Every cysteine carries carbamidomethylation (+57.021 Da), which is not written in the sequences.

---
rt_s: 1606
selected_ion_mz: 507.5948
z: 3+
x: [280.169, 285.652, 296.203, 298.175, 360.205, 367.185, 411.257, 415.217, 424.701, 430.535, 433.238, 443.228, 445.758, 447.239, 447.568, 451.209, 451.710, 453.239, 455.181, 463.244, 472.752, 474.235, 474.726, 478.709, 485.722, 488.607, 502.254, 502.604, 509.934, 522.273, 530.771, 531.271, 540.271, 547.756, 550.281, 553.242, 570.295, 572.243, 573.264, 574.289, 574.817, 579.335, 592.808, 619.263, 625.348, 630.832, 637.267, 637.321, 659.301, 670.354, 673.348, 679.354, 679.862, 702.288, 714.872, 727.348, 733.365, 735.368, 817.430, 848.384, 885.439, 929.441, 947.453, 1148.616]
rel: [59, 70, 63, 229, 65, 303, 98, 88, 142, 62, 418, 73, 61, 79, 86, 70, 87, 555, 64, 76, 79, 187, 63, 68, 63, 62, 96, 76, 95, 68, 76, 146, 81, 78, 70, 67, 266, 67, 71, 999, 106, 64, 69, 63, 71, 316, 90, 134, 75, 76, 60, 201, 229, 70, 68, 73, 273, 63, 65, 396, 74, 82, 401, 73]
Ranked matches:
- YPISIVDYHGQTK (firm, 99%)
Modifications: none
Formula: C70H105N17O21
Theoretical neutral mass: 1519.7671 Da
Mass error: -3.0 ppm
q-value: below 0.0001
Precursor neutral mass: 1519.763 Da
Residues whose order the peaks leave open: G10-Q11, T12-K13
Annotation: 574.289 = y10(2+) | 453.239 = y12(3+) | 433.238 = y4 | 947.453 = y8 | 848.384 = y7 | 630.832 = y11(2+) | 367.185 = y6(2+) | 733.365 = y6 | 570.295 = y5 | 298.175 = internal PIS | 679.862 = y12(2+) isotope | 679.354 = y12(2+) | 474.235 = y8(2+) | 424.701 = y7(2+) | 637.321 = b11(2+) | 411.257 = internal PISI | 415.217 = internal SIVD | 929.441 = y8-H2O | 530.771 = y9(2+) | 670.354 = y12-H2O(2+) | 443.228 = b4-H2O | 285.652 = y5(2+)

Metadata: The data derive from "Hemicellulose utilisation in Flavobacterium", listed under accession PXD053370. Species sampled: Flavobacterium sp. F52. Sample conditions: strain: DSM2064 (UW101); material: whole cells; medium: minimal A medium with xyloglucan. Digested with trypsin. Which instrument? Orbitrap Fusion.